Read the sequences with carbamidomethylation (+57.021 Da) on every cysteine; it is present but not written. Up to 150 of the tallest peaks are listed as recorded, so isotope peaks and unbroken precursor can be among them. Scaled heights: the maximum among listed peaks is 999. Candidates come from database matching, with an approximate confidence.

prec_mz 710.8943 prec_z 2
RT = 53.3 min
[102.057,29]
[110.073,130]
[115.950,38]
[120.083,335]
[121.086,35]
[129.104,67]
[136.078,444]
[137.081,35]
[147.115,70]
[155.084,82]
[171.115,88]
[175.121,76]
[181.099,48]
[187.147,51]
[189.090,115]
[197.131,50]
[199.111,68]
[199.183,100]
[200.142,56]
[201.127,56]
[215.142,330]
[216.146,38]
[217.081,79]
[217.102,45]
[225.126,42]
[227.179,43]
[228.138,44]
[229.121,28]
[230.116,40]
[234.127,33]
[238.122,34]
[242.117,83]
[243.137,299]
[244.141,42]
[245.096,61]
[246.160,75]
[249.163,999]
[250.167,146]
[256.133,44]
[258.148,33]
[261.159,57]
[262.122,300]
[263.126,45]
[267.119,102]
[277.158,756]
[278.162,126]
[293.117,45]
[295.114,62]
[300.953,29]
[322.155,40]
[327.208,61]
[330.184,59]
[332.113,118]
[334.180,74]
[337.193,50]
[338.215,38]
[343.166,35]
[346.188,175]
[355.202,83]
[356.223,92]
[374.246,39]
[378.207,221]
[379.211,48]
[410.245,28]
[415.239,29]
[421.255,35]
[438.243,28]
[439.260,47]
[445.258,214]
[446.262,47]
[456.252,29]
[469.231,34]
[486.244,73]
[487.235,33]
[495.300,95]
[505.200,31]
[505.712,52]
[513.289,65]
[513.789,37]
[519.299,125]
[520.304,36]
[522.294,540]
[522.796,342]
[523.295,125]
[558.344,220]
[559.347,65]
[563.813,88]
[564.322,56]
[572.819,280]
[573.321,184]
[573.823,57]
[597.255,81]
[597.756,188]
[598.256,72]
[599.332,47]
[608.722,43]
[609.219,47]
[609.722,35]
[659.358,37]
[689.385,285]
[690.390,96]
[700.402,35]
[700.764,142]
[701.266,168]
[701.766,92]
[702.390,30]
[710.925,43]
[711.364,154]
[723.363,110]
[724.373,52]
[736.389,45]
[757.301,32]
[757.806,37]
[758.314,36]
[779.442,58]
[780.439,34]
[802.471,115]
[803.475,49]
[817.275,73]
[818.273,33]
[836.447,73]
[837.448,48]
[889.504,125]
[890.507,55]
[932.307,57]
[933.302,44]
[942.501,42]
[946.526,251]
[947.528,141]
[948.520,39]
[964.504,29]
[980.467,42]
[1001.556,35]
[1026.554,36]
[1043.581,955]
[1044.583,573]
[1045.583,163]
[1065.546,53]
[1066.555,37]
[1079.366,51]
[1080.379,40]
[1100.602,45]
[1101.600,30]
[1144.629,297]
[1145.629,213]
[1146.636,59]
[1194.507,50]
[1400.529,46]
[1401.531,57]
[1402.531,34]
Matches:
1. YITPGSLMIVGNR, probability 99%
PTMs: none
Calculated mass: 1419.7544 Da
Precursor mass error: +13.8 ppm
Intensity explained: 62%
Neutral mass: 1419.774 Da
Residues the ladder does not order: Y1-I2, G11-N12
Interpreted peaks: 175.121 -> y1 +R, 346.188 -> y3 +GN, 445.258 -> y4 +V, 558.344 -> y5 +I, 689.385 -> y6 +M, 802.471 -> y7 +L, 889.504 -> y8 +S, 946.526 -> y9 +G, 1043.581 -> y10 +P, 522.294 -> y10 2+, 1144.629 -> y11 +T, 572.819 -> y11 2+, 277.158 -> b2 +YI, 378.207 -> b3 +T, 1026.554 -> y10-NH3, 513.289 -> y10-H2O 2+, 563.813 -> y11-H2O 2+, 249.163 -> a2, 155.084 -> PG internal, 171.115 -> TP-CO internal, 181.099 -> TP-H2O internal, 187.147 -> IT-CO internal, 197.131 -> IT-H2O internal, 199.111 -> TP internal, 201.127 -> SL internal, 215.142 -> IT internal, 238.122 -> TPG-H2O internal, 242.117 -> PGS internal, 256.133 -> TPG internal, 258.148 -> GSL internal, 343.166 -> TPGS internal, 355.202 -> PGSL internal, 486.244 -> PGSLM internal, 599.332 -> PGSLMI internal, 136.078 -> immonium Y, 137.081 -> immonium Y M+1, 216.146 -> IT internal M+1, 250.167 -> a2 M+1, 278.162 -> b2 M+1, 379.211 -> b3 M+1, 446.262 -> y4 M+1, 513.789 -> y10-H2O 2+ M+1, 522.796 -> y10 2+ M+1, 523.295 -> y10 2+ M+2, 559.347 -> y5 M+1, 573.321 -> y11 2+ M+1, 573.823 -> y11 2+ M+2, 690.390 -> y6 M+1, 803.475 -> y7 M+1, 890.507 -> y8 M+1, 947.528 -> y9 M+1, 1044.583 -> y10 M+1, 1045.583 -> y10 M+2, 1145.629 -> y11 M+1, 1146.636 -> y11 M+2
Further peaks fit a co-eluting peptide: SEDFYYEILNK, 2+, precursor 710.85. Ions: 147.115 -> y1, 261.159 -> y2, 332.113 -> b3, 374.246 -> y3, 779.442 -> y6, 942.501 -> y7

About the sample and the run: Conditions of this sample: material: bacterial cells; medium: meat simulation medium; time: exponential growth phase. The enzyme used for digestion was trypsin. Acquisition details: instrument Q Exactive HF-X, fragmentation HCD.